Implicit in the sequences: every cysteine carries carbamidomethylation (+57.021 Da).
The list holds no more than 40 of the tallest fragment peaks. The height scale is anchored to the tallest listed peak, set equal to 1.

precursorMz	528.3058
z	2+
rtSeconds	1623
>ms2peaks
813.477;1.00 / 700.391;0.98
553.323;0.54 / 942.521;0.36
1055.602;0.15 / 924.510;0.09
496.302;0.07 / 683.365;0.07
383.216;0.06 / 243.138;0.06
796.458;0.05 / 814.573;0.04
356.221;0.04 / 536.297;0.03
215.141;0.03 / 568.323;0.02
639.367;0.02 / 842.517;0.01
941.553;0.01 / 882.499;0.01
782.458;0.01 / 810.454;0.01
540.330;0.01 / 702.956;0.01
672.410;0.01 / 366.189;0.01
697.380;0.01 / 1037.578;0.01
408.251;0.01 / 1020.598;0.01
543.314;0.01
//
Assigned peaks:
383.216  y3
496.302  y4
553.323  y5
700.391  y6
813.477  y7
942.521  y8
243.138  b2
356.221  b3
810.454  b7
366.189  y3-NH3
536.297  y5-NH3
683.365  y6-NH3
796.458  y7-NH3
215.141  a2
782.458  a7
1055.602  precursor
Call: LQ(+0.98)LFGLHAR (0.99)
Molecular formula: C49H78N14O12
Mass error: +4.4 ppm
Share of listed intensity explained: 92%
Backbone bonds with an ion: 7 of 8
Source protein: ATP synthase F1, delta subunit (AM587_10004039, W2HKT2)
Species: Phytophthora nicotianae
Measured neutral mass: 1054.597 Da
Residues the ladder does not order: A8-R9

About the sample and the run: The sample was sourced from Phytophthora nicotianae. Experimental condition: material: zoospore flagella membrane fraction; time: zoospore stage; medium: V8 liquid medium, then 2% water agar for 7 days, zoospores released in water; extract: membrane-enriched (Mem-PER), SDS-PAGE gel band in-gel tryptic digest. Enzymatic digestion was performed using trypsin. Spectra were acquired on timsTOF Pro.